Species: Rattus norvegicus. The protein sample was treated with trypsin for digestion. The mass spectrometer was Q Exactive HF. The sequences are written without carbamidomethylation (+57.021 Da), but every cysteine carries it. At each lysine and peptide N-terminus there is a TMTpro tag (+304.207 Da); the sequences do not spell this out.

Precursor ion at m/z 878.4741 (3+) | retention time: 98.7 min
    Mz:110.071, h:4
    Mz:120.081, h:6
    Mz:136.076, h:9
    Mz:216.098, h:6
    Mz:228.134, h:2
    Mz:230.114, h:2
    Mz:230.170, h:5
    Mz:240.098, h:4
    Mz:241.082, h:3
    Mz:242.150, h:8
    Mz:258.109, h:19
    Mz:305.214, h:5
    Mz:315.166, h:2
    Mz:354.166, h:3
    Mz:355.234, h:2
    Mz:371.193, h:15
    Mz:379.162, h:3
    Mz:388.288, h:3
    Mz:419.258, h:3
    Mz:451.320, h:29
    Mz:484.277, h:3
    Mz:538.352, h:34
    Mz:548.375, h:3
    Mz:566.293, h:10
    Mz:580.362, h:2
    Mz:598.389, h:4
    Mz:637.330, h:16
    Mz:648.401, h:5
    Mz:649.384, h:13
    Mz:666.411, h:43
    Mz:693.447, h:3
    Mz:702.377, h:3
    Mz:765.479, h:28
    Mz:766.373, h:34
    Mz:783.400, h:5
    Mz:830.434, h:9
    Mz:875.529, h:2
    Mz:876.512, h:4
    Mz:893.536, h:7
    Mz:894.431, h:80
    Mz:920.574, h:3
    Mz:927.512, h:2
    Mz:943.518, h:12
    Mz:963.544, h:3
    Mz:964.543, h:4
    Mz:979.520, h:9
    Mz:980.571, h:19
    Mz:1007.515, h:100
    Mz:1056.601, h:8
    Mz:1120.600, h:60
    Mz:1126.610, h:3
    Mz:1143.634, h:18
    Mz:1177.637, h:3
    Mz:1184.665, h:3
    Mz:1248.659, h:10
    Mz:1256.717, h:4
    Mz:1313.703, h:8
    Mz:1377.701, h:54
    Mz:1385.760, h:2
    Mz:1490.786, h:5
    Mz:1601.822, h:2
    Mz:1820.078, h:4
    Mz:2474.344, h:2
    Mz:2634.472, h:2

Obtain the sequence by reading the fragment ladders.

Precursor at m/z 878.4741 and 3+, hence neutral mass 2632.400 Da.

Reading from the C-terminal end, the y series starts at water plus a proton (19.018):
y1 451.320: +432.302 = K(+304.21)
y2 538.352: +87.032 = S
y3 666.411: +128.059 = Q
y4 765.479: +99.068 = V
y5 893.536: +128.057 = Q
y6 980.571: +87.035 = S
y7 1143.634: +163.063 = Y
y8 1256.717: +113.083 = L/I
y9 1385.760: +129.043 = E
MH+ exceeds the last y ion by 1247.65, corresponding to a gap (residues unknown)

Here is the b series, read from the N-terminus and starting from a proton (1.007):
b1 419.258: +418.251 = N with the terminal +304.21
b2 566.293: +147.035 = M(+15.99)
b3 637.330: +71.037 = A
b4 766.373: +129.043 = E
b5 894.431: +128.058 = Q
b6 1007.515: +113.084 = L/I
b7 1120.600: +113.085 = L/I
b8 1248.659: +128.059 = Q
b9 1377.701: +129.042 = E
b10 1490.786: +113.085 = L/I

The peptide matched here is NM[Oxidation]AEQIIQEIYSQVQSK; its mass is calculated as 2632.403 Da. The ladders do not distinguish L from I.

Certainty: 0.99
Annotation: 451.320 y1+, 538.352 y2+, 666.411 y3+, 765.479 y4+, 893.536 y5+, 980.571 y6+, 1143.634 y7+, 1256.717 y8+, 1385.760 y9+, 419.258 b1+, 566.293 b2+, 637.330 b3+, 766.373 b4+, 894.431 b5+, 1007.515 b6+, 1120.600 b7+, 1248.659 b8+, 1377.701 b9+, 1490.786 b10+, 648.401 y3-H2O+, 649.384 y3-NH3+, 875.529 y5-H2O+, 876.512 y5-NH3+, 963.544 y6-NH3+, 1126.610 y7-NH3+, 702.377 b4-CH4SO+, 830.434 b5-CH4SO+, 943.518 b6-CH4SO+, 1056.601 b7-CH4SO+, 1184.665 b8-CH4SO+, 1313.703 b9-CH4SO+, 979.520 a6+, 216.098 internal SQ, 228.134 internal QV, 230.114 internal EQ-CO, 240.098 internal EQ-H2O, 242.150 internal QI, 258.109 internal EQ, 315.166 internal SQV, 355.234 internal QII, 371.193 internal EQI, 379.162 internal YSQ, 484.277 internal EQII, 136.076 imm. Y, 305.214 whole tag